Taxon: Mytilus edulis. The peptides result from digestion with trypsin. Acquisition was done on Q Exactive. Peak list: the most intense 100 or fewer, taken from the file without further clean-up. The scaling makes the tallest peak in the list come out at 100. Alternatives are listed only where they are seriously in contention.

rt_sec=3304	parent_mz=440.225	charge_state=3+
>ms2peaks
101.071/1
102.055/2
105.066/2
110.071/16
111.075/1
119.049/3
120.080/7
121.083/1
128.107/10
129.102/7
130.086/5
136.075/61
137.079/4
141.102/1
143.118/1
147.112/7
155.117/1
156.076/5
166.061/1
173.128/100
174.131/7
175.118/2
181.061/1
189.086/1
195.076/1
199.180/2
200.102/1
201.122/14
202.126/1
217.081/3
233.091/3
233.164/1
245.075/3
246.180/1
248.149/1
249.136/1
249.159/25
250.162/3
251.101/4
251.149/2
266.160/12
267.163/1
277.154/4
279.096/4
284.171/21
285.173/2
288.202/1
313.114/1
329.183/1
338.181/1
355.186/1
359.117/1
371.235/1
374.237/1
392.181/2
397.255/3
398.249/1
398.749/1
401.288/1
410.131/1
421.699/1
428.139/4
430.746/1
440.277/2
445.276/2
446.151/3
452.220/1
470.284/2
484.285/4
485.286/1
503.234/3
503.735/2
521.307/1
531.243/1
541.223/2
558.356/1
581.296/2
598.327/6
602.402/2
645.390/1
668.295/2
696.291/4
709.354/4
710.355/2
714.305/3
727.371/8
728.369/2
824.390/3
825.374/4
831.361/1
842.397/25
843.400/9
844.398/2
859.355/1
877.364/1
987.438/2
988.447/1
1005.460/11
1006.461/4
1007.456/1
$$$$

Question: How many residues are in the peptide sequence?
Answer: It contains 11 residues.

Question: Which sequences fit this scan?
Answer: SILYDENSIHK (0.99)

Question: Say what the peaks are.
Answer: 147.112: y1+, 284.171: y2+, 397.255: y3+, 484.285: y4+, 598.327: y5+, 727.371: y6+, 842.397: y7+, 421.699: y7++, 1005.460: y8+, 503.234: y8++, 201.122: b2+, 129.102: y1-H2O+, 130.086: y1-NH3+, 266.160: y2-H2O+, 581.296: y5-NH3+, 709.354: y6-H2O+, 355.186: y6-H2O++, 824.390: y7-H2O+, 825.374: y7-NH3+, 173.128: a2+, 217.081: int DE-CO, 245.075: int DE, 249.159: int LY-CO, 251.101: int YD-CO, 251.149: int IH, 277.154: int LY, 279.096: int YD, 338.181: int SIH, 359.117: int DEN, 392.181: int LYD, 446.151: int DENS, 452.220: int NSIH, 102.055: E immonium, 110.071: H immonium, 136.075: Y immonium, 111.075: H immonium isotope, 137.079: Y immonium isotope, 174.131: a2+ isotope, 202.126: b2+ isotope, 250.162: int LY-CO isotope, 267.163: y2-H2O+ isotope, 285.173: y2+ isotope, 485.286: y4+ isotope, 503.735: y8++ isotope, 710.355: y6-H2O+ isotope, 728.369: y6+ isotope, 843.400: y7+ isotope, 844.398: y7+ 2nd isotope, 1006.461: y8+ isotope, 1007.456: y8+ 2nd isotope

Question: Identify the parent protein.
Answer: Proteasome subunit alpha type (MEDL_62465, A0A8S3UYV2), residues 53 to 63.

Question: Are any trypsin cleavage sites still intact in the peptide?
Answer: Count: 0.

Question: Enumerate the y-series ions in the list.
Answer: y1, y2, y3, y4, y5, y6, y7 and y8.

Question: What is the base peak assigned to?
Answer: m/z 173.128: a2+, the first 2 residues (SI), charge 1+, minus CO.